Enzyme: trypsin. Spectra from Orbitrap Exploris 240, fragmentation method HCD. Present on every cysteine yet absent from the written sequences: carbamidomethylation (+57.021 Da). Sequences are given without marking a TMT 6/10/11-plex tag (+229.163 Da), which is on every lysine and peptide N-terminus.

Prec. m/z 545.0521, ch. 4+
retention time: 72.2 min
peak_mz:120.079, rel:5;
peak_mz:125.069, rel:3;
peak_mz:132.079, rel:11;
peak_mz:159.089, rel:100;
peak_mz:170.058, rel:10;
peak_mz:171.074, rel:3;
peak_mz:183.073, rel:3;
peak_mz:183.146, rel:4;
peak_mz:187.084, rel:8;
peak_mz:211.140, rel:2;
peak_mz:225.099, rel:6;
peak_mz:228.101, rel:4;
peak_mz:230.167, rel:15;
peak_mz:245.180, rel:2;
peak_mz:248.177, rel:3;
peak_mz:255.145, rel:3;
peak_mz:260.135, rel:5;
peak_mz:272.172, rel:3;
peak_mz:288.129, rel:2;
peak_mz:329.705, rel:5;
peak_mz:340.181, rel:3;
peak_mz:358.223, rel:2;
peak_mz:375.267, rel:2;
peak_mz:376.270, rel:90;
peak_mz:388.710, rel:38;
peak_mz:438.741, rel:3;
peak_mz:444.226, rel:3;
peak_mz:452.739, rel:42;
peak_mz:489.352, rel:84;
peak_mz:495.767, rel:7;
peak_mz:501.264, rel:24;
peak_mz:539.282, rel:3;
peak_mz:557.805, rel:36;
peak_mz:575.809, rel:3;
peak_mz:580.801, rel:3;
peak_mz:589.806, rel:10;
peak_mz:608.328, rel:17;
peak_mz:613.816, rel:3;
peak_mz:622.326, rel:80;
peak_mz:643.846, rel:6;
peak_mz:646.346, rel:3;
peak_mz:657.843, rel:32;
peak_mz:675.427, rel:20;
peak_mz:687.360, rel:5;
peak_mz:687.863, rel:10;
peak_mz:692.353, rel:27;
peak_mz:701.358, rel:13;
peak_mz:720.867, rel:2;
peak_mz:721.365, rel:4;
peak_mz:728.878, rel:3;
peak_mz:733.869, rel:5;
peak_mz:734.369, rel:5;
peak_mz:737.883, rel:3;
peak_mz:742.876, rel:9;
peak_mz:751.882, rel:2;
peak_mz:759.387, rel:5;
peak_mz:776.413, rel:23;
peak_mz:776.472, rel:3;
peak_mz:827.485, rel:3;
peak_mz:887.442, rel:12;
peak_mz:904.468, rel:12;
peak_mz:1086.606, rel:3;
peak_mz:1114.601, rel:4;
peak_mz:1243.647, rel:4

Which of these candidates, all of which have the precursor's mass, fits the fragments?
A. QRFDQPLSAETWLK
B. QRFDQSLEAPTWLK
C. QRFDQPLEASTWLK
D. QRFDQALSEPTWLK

Option C, QRFDQPLEASTWLK.

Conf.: 99%
Ion assignments:
  159.089 imm(W)
  376.270 y1
  489.352 y2
  622.326 b8^2
  452.739 b5^2
  388.710 b4^2
  557.805 b7^2
  657.843 b9^2
  692.353 b10-H2O^2
  501.264 b6^2
  776.413 b4
  675.427 y3
  230.167 intact tag
  701.358 b10^2
  904.468 b5
  887.442 b5-NH3
  742.876 b11-H2O^2
  759.387 b4-NH3
  260.135 int TW-CO
  329.705 y3-NH3^2
  120.079 imm(F)
  1114.601 b7
  1243.647 b8
  183.146 int PL-CO
  776.472 y4
  613.816 b8-NH3^2
  340.181 int PLE
  1086.606 a7
  444.226 b5-NH3^2
  751.882 b11^2
  211.140 int PL
  245.180 y2^2
  358.223 b1
  288.129 int TW